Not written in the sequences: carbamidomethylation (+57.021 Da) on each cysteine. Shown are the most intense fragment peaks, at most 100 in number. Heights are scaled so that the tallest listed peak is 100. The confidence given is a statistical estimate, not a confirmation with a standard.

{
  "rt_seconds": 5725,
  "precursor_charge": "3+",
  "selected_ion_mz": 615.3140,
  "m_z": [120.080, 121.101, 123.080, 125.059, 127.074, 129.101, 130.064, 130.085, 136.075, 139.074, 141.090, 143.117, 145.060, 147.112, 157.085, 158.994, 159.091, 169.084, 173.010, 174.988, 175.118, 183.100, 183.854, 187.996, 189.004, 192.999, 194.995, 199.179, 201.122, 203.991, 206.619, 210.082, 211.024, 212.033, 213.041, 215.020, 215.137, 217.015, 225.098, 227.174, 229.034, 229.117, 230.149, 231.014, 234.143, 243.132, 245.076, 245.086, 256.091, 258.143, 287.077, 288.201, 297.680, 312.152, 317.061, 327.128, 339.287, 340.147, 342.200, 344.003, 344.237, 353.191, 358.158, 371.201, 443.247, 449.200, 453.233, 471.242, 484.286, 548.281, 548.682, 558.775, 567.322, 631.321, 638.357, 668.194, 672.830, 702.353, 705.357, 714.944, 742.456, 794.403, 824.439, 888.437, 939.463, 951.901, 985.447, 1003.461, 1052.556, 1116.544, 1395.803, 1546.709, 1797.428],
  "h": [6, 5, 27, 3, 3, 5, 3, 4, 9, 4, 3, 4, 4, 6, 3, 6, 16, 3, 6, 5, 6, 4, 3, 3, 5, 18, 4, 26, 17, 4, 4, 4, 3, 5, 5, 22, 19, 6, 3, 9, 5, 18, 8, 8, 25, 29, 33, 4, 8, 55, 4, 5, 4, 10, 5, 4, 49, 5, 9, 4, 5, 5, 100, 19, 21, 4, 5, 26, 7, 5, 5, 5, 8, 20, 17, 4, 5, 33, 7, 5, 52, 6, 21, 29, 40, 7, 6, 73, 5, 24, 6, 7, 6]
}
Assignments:
129.10 → y1-H2O
130.09 → y1-NH3
145.06 → b2
147.11 → y1
159.09 → imm W
230.15 → a3
234.14 → y2
258.14 → b3
340.15 → int IED-H2O
342.20 → int DLI
353.19 → y3-H2O
358.16 → int IED
371.20 → y3
471.24 → int IIED
484.29 → y4
558.78 → y9(2+)
567.32 → y5-CH4SO
631.32 → y5
638.36 → y6-CH4SO
672.83 → y11(2+)
702.35 → y6
824.44 → y7-CH4SO
888.44 → y7
939.46 → y8-CH4SO
985.45 → y8-H2O
1003.46 → y8
1116.54 → y9
Ranking:
  SGIIEDLIDWAM(ox)LHSK (99%)
Mods: oxidation on M12
Elemental formula: C82H130N20O26S
Theoretical neutral mass: 1842.9186 Da
Mass error: +0.9 ppm
Matched intensity: 49%
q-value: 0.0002
Protein match: Inorganic phosphate transporter PHO86 (PHO86, P46956)
Position in protein: 225-240
Observed mass: 1842.920 Da

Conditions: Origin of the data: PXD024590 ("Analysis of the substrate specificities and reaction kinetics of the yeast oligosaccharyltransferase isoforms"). Organism: Saccharomyces cerevisiae. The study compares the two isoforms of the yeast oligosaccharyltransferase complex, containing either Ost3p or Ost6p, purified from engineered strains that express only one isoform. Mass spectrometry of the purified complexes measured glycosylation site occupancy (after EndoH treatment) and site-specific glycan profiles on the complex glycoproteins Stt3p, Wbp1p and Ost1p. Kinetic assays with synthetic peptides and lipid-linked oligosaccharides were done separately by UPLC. The sample: strain: BY4742 derivative; material: purified oligosaccharyltransferase complex; genotype: OST3 complex only (ost6 deletion, OST3 overexpression, OST4-1D4 tag); extract: tryptic peptides, EndoH deglycosylated. Enzyme: trypsin. MS/MS on Q Exactive, fragmentation by HCD.